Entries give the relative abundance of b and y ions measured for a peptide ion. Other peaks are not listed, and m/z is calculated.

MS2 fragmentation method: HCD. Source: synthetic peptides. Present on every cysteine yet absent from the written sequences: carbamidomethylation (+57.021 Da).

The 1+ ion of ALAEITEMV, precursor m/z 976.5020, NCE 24
385.208|40 "b4+"
498.292|61 "b5+"
599.340|50 "b6+"
728.383|100 "b7+"
859.423|91 "b8+"

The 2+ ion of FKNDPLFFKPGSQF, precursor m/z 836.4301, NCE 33
166.086|35 "y1+"
276.171|83 "b2+"
294.145|15 "y2+"
390.214|42 "b3+"
505.241|61 "b4+"
535.251|100 "y5+"
663.346|38 "y6+"
762.896|31 "y13++"
810.414|35 "y7+"
862.446|26 "b7+"
957.483|32 "y8+"
1167.620|74 "y10+"

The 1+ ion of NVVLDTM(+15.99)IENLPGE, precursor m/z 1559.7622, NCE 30
214.119|30 "b2+"
302.135|25 "y3+"
313.187|100 "b3+"
426.271|32 "b4+"
541.298|22 "b5+"
642.346|43 "b6+"
789.381|41 "b7+"
902.465|20 "b8+"
1258.635|20 "b11+"

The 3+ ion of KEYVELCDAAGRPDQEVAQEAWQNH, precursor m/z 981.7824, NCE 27
156.077|100 "y1+"
258.145|11 "b2+"
270.120|38 "y2+"
398.178|23 "y3+"
421.208|22 "b3+"
520.277|31 "b4+"
584.258|23 "y4+"
649.319|20 "b5+"
655.295|18 "y5+"
696.832|23 "b12++"
762.403|16 "b6+"
784.337|15 "y6+"
802.872|43 "b14++"
882.906|19 "y15++"
912.396|10 "y7+"
918.425|11 "y16++"
931.423|22 "b16++"
953.943|53 "y17++"
983.433|21 "y8+"
1011.457|16 "y18++"
1016.476|20 "b18++"
1037.461|18 "b8+"
1080.505|19 "b19++"
1082.501|8 "y9+"
1091.472|57 "y19++"
1145.026|23 "b20++"
1148.014|51 "y20++"
1180.545|34 "b21++"
1212.535|42 "y21++"
1262.069|20 "y22++"
1337.614|11 "b23++"
1343.601|31 "y23++"
1394.635|16 "b24++"

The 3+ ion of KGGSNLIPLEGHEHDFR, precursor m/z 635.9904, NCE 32
175.119|7 "y1+"
186.124|3 "b2+"
243.145|1 "b3+"
279.156|1 "b6++"
287.640|1 "y4++"
322.187|100 "y2+"
330.177|2 "b4+"
335.698|3 "b7++"
352.162|1 "y5++"
384.224|2 "b8++"
420.691|8 "y6++"
437.214|4 "y3+"
444.220|8 "b5+"
449.202|13 "y7++"
513.723|5 "y8++"
533.798|1 "b11++"
557.304|29 "b6+"
570.265|3 "y9++"
574.273|17 "y4+"
602.328|4 "b12++"
618.791|45 "y10++"
666.849|4 "b13++"
670.388|35 "b7+"
675.333|6 "y11++"
703.316|15 "y5+"
731.875|1 "y12++"
735.378|2 "b14++"
767.441|1 "b8+"
788.897|1 "y13++"
792.892|24 "b15++"
832.413|1 "y14++"
840.375|5 "y6+"
860.924|1 "y15++"
866.426|1 "b16++"
880.525|3 "b9+"
889.434|5 "y16++"
897.396|15 "y7+"
1026.439|9 "y8+"
1066.589|4 "b11+"
1139.523|3 "y9+"
1203.648|1 "b12+"
1236.576|33 "y10+"
1332.691|1 "b13+"
1349.660|1 "y11+"

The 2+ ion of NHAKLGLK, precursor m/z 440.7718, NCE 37
147.113|83 "y1+"
226.124|1 "b4++"
252.109|100 "b2+"
260.197|17 "y2+"
282.666|2 "b5++"
317.218|40 "y3+"
323.146|33 "b3+"
383.750|50 "y7++"
430.302|38 "y4+"
451.241|4 "b4+"
558.397|22 "y5+"
564.325|4 "b5+"
621.347|12 "b6+"
629.434|86 "y6+"
734.431|2 "b7+"
766.493|4 "y7+"

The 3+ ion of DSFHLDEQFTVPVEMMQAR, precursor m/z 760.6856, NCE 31
175.119|6 "y1+"
203.066|1 "b2+"
246.156|2 "y2+"
374.215|3 "y3+"
422.677|3 "b7++"
481.233|24 "y8++"
486.707|6 "b8++"
487.194|9 "b4+"
505.255|5 "y4+"
530.768|1 "y9++"
560.241|3 "b9++"
600.278|8 "b5+"
610.765|4 "b10++"
636.296|13 "y5+"
660.299|2 "b11++"
715.305|10 "b6+"
765.338|28 "y6+"
844.347|13 "b7+"
864.407|11 "y7+"
961.459|100 "y8+"
972.406|23 "b8+"
1060.528|6 "y9+"
1119.474|7 "b9+"
1161.575|2 "y10+"
1220.522|5 "b10+"
1308.644|1 "y11+"
1319.590|2 "b11+"

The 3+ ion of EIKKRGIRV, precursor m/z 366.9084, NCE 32
118.086|3 "y1+"
300.701|10 "y5++"
328.216|46 "b5++"
364.748|79 "y6++"
428.796|100 "y7++"
444.293|15 "y4+"
485.338|18 "y8++"
491.319|9 "b8++"